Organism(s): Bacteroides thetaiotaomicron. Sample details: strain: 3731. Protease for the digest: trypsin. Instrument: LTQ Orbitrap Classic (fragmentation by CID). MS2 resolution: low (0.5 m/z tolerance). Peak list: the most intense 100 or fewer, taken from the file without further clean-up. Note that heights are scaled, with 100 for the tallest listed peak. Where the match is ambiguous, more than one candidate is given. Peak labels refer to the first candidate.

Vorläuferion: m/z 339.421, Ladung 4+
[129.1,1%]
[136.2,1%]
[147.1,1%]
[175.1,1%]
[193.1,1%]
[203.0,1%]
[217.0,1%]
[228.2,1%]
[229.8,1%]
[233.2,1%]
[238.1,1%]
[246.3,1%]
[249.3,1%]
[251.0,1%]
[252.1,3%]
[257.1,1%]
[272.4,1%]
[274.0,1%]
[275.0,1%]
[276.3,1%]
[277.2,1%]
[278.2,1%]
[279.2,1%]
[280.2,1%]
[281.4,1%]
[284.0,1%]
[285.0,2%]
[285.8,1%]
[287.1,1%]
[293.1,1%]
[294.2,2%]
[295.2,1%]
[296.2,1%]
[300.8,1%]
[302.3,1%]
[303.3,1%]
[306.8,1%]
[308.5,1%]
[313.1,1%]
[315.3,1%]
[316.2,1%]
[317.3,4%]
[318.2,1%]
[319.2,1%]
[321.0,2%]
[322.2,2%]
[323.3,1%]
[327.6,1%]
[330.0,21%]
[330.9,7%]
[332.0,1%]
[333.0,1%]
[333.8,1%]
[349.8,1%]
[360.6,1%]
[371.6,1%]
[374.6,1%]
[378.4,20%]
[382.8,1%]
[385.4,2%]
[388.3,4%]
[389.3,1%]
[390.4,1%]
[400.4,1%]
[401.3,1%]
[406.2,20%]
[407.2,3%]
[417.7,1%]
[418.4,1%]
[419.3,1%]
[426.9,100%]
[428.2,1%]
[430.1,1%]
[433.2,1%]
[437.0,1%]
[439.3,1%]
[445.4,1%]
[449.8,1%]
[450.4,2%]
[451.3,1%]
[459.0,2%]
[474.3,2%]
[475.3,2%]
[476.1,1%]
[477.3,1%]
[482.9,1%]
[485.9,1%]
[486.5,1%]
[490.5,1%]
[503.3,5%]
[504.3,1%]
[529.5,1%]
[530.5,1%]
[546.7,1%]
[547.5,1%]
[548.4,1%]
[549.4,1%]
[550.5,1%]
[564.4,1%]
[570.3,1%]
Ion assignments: 378.4 is y7^2, 426.9 is y8^2, 317.3 is y9^3, 406.2 is b3, 503.3 is b4, 252.1 is b4^2, 388.3 is b3-18, 389.3 is b3-18 M+1, 407.2 is b3 M+1, 504.3 is b4 M+1
ID: KNYPPGQHGNSR
Confidence: very likely
Competing matches: none found
Chemical formula: C57H87N21O18
Bonds covered: 3 of 11
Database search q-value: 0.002
Protein match: Small ribosomal subunit protein uS4 (rpsD, Q8A4A1)
Protein positions: 29-40